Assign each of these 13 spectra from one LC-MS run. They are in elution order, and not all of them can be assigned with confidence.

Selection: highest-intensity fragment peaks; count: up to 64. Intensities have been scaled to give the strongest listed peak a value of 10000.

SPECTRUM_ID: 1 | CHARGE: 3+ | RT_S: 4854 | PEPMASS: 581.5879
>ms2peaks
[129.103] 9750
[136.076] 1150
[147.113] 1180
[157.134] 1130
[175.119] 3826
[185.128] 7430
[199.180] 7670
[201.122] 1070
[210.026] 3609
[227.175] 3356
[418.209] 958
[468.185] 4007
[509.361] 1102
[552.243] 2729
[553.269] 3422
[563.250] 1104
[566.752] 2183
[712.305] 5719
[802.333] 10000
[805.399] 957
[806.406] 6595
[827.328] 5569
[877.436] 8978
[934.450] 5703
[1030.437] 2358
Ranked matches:
1. TGGRADEDLDMYNER selected as M+1 | 90%
Peak annotations: Y immonium (136.08), y1 (175.12), y3 (418.21), y4-H2O (563.25), y5 (712.31), b8 (802.33), y6 (827.33), b10 (1030.44)

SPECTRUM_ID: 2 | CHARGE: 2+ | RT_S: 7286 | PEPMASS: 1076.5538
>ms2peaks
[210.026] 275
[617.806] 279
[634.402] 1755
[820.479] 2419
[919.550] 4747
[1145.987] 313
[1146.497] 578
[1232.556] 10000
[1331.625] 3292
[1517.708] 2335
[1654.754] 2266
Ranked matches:
1. VKGVIHWVPAEGSVEC[Carbamidomethyl]EVR selected as M+1 | 35%
2. VKGVIHWVPADASVEC[Carbamidomethyl]EVR selected as M+1 | 25%
More than one peptide fits the precursor and some of the fragments.
Peak annotations, assuming the first: b6 (634.40), b7 (820.48), b8 (919.55), y11 (1232.56), y12 (1331.63), y13 (1517.71), y14 (1654.75)

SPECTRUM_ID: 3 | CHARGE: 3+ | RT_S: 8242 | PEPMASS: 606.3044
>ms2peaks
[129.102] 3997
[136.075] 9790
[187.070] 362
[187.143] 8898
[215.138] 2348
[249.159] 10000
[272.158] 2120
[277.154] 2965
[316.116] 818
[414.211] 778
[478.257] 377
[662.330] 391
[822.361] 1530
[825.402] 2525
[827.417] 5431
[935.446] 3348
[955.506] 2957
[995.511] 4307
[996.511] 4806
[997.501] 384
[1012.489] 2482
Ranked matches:
1. YLGEELVGQPSSHIMR selected as M+1 | 60%
Peak annotations: Y immonium (136.08), int(GE) (187.07), a2 (249.16), b2 (277.15), int(GEE) (316.12), y7 2+ (414.21), y7 (827.42), y9 (1012.49)

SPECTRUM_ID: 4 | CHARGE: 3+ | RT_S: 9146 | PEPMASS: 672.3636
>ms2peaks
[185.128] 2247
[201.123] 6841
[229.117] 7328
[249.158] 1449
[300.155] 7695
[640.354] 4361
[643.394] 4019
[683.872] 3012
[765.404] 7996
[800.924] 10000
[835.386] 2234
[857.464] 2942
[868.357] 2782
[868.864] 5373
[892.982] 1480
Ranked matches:
1. DLALAYSPGVAEPVREIGR selected as M+2 | 90%
Peak annotations: int(LA) (185.13), a2 (201.12), b2 (229.12), b3 (300.16), y12 2+ (640.35), y13 2+ (683.87), y14 2+ (765.40), y15 2+ (800.92), y16 2+ (857.46), y17 2+ (892.98)

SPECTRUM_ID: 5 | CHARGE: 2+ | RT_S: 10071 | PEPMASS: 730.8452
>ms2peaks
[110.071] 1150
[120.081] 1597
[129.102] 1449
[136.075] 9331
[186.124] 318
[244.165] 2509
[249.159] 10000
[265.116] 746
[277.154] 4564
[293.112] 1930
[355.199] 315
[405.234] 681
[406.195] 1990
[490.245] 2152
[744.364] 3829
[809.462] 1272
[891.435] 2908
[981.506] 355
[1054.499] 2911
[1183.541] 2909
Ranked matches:
1. LYEYFGWEQPK selected as M+1 | 99%
Peak annotations: F immonium (120.08), y1-H2O (129.10), Y immonium (136.08), y2 (244.17), a2 (249.16), int(YE-CO) (265.12), b2 (277.15), int(YE) (293.11), y3-NH3 (355.20), b3 (406.20), y6 (744.36), y7 (891.44), y8 (1054.50), y9 (1183.54)

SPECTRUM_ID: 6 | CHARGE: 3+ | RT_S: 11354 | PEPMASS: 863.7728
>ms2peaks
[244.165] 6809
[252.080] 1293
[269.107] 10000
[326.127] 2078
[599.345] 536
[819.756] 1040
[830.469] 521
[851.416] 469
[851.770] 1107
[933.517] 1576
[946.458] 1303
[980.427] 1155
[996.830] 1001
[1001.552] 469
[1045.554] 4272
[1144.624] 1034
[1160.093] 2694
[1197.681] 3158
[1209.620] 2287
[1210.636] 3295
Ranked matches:
1. MHGLGNDFMVLDLVSQHAHIQPK selected as M+2 | 90%
Peak annotations: y2 (244.17), b2 (269.11), b3 (326.13), y7 (830.47), y9 (1045.55), y10 (1144.62), y21 2+ (1160.09)

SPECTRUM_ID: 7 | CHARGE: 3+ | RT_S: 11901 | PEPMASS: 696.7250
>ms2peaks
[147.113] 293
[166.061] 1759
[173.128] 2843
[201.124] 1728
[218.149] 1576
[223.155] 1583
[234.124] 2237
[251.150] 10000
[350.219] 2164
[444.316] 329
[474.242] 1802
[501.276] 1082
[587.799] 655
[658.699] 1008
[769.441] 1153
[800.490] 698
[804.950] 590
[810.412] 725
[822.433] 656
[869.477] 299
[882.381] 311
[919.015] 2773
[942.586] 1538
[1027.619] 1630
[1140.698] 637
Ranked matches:
1. LHVEAPYHLNLALGDLLAK selected as M+1 | 99%
Peak annotations: y1 (147.11), y2-NH3 (201.12), y2 (218.15), a2 (223.16), b2 (251.15), b3 (350.22), y4 (444.32), b8 2+ (474.24), b10 2+ (587.80), y18 3+ (658.70), y14 2+ (769.44), y8 (800.49), y15 2+ (804.95), b7 (810.41), b15 2+ (822.43), y16 2+ (869.48), y17 2+ (919.02), y10 (1027.62), y11 (1140.70)

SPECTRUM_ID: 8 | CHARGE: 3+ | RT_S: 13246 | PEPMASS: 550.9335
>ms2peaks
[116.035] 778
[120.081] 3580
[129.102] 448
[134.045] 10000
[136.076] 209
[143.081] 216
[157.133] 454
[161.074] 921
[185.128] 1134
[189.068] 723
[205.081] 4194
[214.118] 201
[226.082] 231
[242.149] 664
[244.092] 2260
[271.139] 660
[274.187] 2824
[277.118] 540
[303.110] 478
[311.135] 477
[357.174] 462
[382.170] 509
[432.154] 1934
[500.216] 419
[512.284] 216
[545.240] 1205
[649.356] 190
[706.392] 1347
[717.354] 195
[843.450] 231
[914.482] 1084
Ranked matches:
1. GMNEIFELQQAALAD selected as M+1 | 90%
Peak annotations: y1-H2O (116.04), F immonium (120.08), y1 (134.05), int(AA) (143.08), int(AL-CO) (157.13), a2 (161.07), int(AL) (185.13), b2 (189.07), y2 (205.08), int(NE-H2O) (226.08), int(LQ) (242.15), int(NE) (244.09), int(QAA) (271.14), int(FE) (277.12), b3 (303.11), int(NEI) (357.17), b4 (432.15), b5 (545.24)

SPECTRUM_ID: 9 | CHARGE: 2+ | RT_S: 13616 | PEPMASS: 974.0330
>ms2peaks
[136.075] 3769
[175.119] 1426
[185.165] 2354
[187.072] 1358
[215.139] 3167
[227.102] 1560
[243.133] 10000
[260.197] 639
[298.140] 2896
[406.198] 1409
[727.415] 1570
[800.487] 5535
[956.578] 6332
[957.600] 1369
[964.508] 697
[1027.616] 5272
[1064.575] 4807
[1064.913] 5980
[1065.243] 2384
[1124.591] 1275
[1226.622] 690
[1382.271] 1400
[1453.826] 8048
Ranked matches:
1. IEYSPESLAGVGQLLEIK selected as M+1 | 90%
Peak annotations: Y immonium (136.08), a2 (215.14), int(PE) (227.10), b2 (243.13), y2 (260.20), b3 (406.20), y14 2+ (727.42), y7 (800.49), y9 (956.58), y10 (1027.62), y14 (1453.83)

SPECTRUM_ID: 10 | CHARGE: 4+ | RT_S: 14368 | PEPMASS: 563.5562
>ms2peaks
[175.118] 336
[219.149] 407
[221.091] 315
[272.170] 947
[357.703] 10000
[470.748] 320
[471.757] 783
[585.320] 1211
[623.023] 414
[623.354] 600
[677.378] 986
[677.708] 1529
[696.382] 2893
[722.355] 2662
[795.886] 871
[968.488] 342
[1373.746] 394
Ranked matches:
1. YGYSLRDIINILDPQASRR selected as M+1 | 65%
2. YGYSLRDIINLLDPQASRR selected as M+1 | 25%
Mass alone cannot separate the I and L versions.
Peak annotations, assuming the first: y1 (175.12), b2 (221.09), y6 2+ (357.70), y8 2+ (471.76), y10 2+ (585.32), y16 3+ (623.02), y16 3+ isotope (623.35), y17 3+ (677.38), y17 3+ isotope (677.71), y18 3+ (696.38), b6-H2O (722.36), b8 (968.49)

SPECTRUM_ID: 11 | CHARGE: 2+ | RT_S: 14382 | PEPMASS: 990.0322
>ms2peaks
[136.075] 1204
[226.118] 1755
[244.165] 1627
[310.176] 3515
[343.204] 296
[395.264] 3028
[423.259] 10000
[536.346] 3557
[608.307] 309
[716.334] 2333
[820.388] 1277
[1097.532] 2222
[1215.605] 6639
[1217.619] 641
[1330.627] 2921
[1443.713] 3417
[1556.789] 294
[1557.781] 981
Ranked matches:
1. Q[Ammonia-loss]VVLILDPQAVASTDMAPK | 40%
Peak annotations: int(PQ) (226.12), y2 (244.17), b3 (310.18), a4 (395.26), b4 (423.26), b5 (536.35), y12 2+ (608.31), y8 (820.39), y12 (1215.61), y13 (1330.63), y14 (1443.71), y15 (1556.79)

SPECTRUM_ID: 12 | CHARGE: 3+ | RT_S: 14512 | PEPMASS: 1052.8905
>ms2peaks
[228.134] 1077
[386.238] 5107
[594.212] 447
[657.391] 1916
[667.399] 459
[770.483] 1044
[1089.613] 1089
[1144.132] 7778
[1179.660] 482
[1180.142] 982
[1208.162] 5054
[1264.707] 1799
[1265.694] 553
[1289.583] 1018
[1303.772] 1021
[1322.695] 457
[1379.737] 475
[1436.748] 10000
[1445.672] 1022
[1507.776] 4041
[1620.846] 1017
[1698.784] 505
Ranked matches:
1. GNLNN[Deamidated]DLGAPLTLLEIAPEHSAAVIELGASR | 30%
2. GN[Deamidated]LNNDLGAPLTLLEIAPEHSAAVIELGASR | 25%
3. GNLNNDLGAPLTLLEIAPEHSAAVIELGASR selected as M+1 | 20%
4. GNLN[Deamidated]NDLGAPLTLLEIAPEHSAAVIELGASR | 20%
Either deamidation, or the instrument picked a heavier isotope.
Peak annotations, assuming the first: int(NL) (228.13), int(PLTLLE) (667.40), y22 2+ (1144.13), y23 2+ (1179.66), y24 2+ (1208.16), y25 2+ (1264.71), y27 2+ (1379.74), y14 (1436.75), y15 (1507.78), y16 (1620.85)

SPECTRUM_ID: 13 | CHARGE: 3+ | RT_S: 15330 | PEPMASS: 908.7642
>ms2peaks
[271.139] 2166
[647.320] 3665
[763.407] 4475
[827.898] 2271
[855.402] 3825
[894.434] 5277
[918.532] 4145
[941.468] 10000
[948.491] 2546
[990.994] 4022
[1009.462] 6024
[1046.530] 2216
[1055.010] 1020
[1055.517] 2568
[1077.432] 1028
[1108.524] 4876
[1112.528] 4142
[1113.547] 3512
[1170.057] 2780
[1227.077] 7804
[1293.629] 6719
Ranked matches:
1. AAQNDDQVNIDFVGKVDGEAFAGGSAK selected as M+1 | 80%
2. AAQN[Deamidated]DDQVNIDFVGKVDGEAFAGGSAK | 5%
Peak annotations, assuming the first: b3 (271.14), y14 2+ (647.32), y17 2+ (827.90), y10 (894.43), y19 2+ (941.47), y20 2+ (990.99), y11 (1009.46), y21-NH3 2+ (1046.53), y12 (1108.52), y22 2+ (1112.53), y23 2+ (1170.06), y24 2+ (1227.08), y14 (1293.63)

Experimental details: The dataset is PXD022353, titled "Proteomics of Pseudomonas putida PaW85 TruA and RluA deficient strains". The analysed material came from Pseudomonas putida KT2440. The proteins had been digested by trypsin. For these measurements the instrument was LTQ Orbitrap XL.